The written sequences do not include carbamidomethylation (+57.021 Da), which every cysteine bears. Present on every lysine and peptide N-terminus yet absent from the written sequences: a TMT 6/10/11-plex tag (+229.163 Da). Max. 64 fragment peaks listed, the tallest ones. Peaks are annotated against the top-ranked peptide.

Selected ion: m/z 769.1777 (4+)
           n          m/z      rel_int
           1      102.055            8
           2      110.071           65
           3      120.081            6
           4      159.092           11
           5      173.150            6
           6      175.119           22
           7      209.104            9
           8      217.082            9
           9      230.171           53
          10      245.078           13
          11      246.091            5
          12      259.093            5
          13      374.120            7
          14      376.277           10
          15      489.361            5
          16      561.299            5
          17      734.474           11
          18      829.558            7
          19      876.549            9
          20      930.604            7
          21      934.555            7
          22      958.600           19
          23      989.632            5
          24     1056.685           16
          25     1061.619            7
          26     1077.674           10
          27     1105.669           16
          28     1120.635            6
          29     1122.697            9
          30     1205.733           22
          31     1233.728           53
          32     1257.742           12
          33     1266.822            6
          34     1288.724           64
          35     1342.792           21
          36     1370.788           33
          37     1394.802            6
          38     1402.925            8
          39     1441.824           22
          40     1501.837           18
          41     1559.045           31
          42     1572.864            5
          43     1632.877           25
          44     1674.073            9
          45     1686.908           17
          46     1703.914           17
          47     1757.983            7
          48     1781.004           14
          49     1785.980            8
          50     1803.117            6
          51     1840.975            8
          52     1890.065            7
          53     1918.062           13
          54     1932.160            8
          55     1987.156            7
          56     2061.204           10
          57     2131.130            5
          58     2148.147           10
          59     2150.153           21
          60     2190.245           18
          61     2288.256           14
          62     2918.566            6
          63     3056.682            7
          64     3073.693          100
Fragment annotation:
ion	m/z
y1	175.119
y4	734.474
y6	934.555
y7	1120.635
y9	1288.724
y12	1501.837
y13	1632.877
y14	1703.914
y15	1840.975
b3	829.558
b4	958.600
b5	1105.669
b6	1233.728
b7	1370.788
b8	1441.824
b9	1572.864
b11	1686.908
b12	1785.980
a4	930.604
a5	1077.674
a6	1205.733
a7	1342.792
a12	1757.983
p	3073.693
int. HA	209.104
int. MGG	246.091
int. EE	259.093
immonium E	102.055
immonium H	110.071
immonium F	120.081
immonium W	159.092
intact tag	230.171
Candidate peptides: {"LKEEFQHAMGGVPAWAETTKR": 0.99}
Elemental formula: C130[13C]12H224N33[15N]3O37S | Calculated mass: 3072.6787 Da | Precursor error: +1.0 ppm | Matched intensity: 68% | Backbone bonds with an ion: 13 of 20 | Protein match: U3 small nucleolar RNA-associated protein 18 homolog (UTP18, Q9Y5J1) | Measured neutral mass: 3072.682 Da | Order not shown by the fragments: L1-E3, P13-A14, A16-E17, T18-K20

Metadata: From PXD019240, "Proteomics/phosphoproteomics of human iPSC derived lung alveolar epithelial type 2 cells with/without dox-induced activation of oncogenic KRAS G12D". Sample species: Homo sapiens. Sample conditions: strain: iPSC line with NKX2-1 GFP and SFTPC tdTomato reporters; material: iPSC-derived alveolar epithelial type 2 cells; genotype: doxycycline-inducible KRAS G12D in AAVS1; extract: whole proteome; tmt mix: doxycycline vs vehicle. The protease here was trypsin. Source instrument: Q Exactive HF-X. These are deconvoluted peaks, so an ion of higher charge, the precursor included, can appear at its 1+ m/z.